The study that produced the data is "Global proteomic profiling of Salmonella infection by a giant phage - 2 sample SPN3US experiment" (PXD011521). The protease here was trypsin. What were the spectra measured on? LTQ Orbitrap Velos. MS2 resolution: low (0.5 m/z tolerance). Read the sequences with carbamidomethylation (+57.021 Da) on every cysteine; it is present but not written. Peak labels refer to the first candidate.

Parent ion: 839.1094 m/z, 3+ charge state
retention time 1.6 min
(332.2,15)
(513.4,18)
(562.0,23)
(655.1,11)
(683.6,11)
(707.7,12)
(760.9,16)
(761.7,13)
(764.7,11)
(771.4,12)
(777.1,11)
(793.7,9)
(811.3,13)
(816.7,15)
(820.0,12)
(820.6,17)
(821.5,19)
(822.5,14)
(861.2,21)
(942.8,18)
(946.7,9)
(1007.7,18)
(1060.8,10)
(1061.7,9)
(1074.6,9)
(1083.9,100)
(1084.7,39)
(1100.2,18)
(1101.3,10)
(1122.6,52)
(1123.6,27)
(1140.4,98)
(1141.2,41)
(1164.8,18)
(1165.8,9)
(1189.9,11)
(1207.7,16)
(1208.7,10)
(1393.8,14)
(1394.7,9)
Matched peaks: 513.4: y4; 1122.6: y10; 562.0: y10^2+; 655.1: y11^2+ +W; 683.6: y12^2+ +G; 820.0: y14^2+ +CL; 1083.9: y19^2+; 1140.4: y20^2+ +L; 1189.9: y21^2+ +V; 793.7: y21^3+; 1207.7: b11; 1393.8: b12 +W; 821.5: y7-H2O; 1074.6: y19-H2O^2+; 332.2: b3-H2O; 1123.6: y10 isotope; 1208.7: b11 isotope; 1394.7: b12 isotope
Assignment: HVLPLFGLCLGWPADNPDLKPR
Est. probability: 0.90
Calculated mass: 2514.3206 Da
Explained intensity: 57%
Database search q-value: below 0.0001
Order taken from the database: P4-L8, C9-L10, P13-D18, L19-R22